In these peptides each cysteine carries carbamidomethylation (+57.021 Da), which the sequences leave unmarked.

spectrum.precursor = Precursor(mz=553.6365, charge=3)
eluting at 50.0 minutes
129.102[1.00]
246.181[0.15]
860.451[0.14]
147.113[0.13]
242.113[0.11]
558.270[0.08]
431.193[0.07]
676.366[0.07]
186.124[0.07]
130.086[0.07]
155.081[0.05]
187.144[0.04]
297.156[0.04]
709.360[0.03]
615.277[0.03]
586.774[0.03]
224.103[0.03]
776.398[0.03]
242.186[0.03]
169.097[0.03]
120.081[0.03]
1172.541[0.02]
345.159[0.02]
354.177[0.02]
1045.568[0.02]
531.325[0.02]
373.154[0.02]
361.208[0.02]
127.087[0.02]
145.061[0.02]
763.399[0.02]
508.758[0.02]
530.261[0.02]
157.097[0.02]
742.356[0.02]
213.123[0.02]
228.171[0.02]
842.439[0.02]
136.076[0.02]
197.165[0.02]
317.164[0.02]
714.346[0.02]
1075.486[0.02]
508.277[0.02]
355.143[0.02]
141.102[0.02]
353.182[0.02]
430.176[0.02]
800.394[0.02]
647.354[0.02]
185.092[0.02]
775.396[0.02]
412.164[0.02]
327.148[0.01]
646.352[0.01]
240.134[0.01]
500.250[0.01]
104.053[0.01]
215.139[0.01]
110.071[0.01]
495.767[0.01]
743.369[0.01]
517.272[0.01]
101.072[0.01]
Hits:
#1 IKPGSMGKPSPAFDVK (99%)
Bonds covered: 9 of 15; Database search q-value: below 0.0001; Protein match: Acyl-coenzyme A synthetase ACSM3, mitochondrial (Acsm3, Q3UNX5); Location: 387-402; Neutral mass: 1657.888 Da; Residues the ladder does not order: I1-K2, P3-M6, G7-K8, P11-A12
Fragment annotation: 147.11: y1 | 246.18: y2 | 361.21: y3 | 508.28: y4 | 676.37: y6 | 763.40: y7 | 860.45: y8 | 1045.57: y10 | 709.36: y14++ | 242.19: b2 | 129.10: y1-H2O | 130.09: y1-NH3 | 228.17: y2-H2O | 842.44: y8-H2O | 224.10: int. PGS-H2O | 242.11: int. PGS | 317.16: int. MGK | 353.18: int. PSPA | 373.15: int. PGSM | 430.18: int. PGSMG | 431.19: int. PAFD | 500.25: int. PSPAF | 530.26: int. PAFDV | 558.27: int. PGSMGK | 615.28: int. PSPAFD | 104.05: immonium M | 120.08: immonium F

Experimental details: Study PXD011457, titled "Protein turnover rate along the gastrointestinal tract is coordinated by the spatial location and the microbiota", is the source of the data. The sample was obtained from Mus musculus. Enzyme: trypsin. The fragments were produced by HCD.